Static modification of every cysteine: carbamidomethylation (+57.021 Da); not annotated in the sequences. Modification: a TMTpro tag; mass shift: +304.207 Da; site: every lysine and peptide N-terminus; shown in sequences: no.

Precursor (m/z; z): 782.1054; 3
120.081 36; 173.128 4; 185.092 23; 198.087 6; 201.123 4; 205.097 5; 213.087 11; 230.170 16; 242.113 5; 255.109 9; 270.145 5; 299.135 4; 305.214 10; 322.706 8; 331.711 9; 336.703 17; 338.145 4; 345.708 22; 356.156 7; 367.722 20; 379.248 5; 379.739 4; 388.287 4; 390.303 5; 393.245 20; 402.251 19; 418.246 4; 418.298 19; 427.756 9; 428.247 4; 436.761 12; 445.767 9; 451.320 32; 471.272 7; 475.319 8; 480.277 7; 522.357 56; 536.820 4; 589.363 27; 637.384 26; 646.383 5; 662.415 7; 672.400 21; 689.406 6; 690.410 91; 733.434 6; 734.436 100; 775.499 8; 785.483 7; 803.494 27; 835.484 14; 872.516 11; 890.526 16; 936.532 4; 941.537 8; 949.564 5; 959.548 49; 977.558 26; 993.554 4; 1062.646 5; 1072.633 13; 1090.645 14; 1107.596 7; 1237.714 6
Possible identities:
1. LGNTISSLFGGGTTPDAK [very strong]
Mods: only the fixed ones
Elemental formula: C91[13C]14H172N22[15N]4O33
Theoretical neutral mass: 2343.2931 Da
Error: +0.5 ppm
Intensity explained: 75%
Bonds covered: 16 of 17
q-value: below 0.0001
Protein: Hypoxia up-regulated protein 1 (HYOU1, Q9Y4L1)
Protein positions: 577-594
Measured neutral mass: 2343.294 Da
Order taken from the database: none
Annotation: 451.320 = y1 +K, 522.357 = y2 +A, 637.384 = y3 +D, 734.436 = y4 +P, 367.722 = y4(2+), 835.484 = y5 +T, 418.246 = y5(2+), 936.532 = y6 +T, 993.554 = y7 +G, 1107.596 = y9 +GG, 418.298 = b1 +L, 475.319 = b2 +G, 589.363 = b3 +N, 690.410 = b4 +T, 803.494 = b5 +I, 890.526 = b6 +S, 977.558 = b7 +S, 1090.645 = b8 +L, 1237.714 = b9 +F, 672.400 = b4-H2O, 785.483 = b5-H2O, 872.516 = b6-H2O, 959.548 = b7-H2O, 1072.633 = b8-H2O, 390.303 = a1, 662.415 = a4, 775.499 = a5, 949.564 = a7, 1062.646 = a8, 173.128 = internal-IS-CO, 185.092 = internal-PD-CO, 201.123 = internal-IS, 205.097 = internal-FG, 213.087 = internal-PD, 120.081 = F immonium, 305.214 = whole tag

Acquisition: The specimen is from Homo sapiens. Digestion was done with trypsin. Spectra were recorded on Orbitrap Exploris 480 using HCD fragmentation.